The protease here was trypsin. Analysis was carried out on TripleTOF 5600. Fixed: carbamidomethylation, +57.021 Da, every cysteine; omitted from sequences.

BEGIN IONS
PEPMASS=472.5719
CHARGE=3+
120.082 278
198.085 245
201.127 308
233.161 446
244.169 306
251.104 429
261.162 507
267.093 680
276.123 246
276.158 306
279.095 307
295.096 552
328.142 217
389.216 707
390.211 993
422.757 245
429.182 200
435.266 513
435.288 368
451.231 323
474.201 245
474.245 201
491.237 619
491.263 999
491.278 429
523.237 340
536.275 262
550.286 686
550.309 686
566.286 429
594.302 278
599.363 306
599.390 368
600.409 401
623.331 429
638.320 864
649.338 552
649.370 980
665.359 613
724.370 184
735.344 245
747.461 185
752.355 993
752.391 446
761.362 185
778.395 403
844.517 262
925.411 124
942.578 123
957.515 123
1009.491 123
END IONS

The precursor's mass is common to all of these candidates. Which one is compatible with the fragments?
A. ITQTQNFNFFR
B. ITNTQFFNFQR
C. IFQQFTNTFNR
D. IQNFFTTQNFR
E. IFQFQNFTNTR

Answer: E

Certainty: confident
Fragment assignments:
- imm. F, 120.082
- a(2), 233.161
- b(2), 261.162
- b(3), 389.216
- y(3), 390.211
- y(4), 491.263
- y(5), 638.320
- y(6)-NH3, 735.344
- y(6), 752.355
- b(6)-NH3, 761.362
- b(6), 778.395
- b(8)-NH3, 1009.491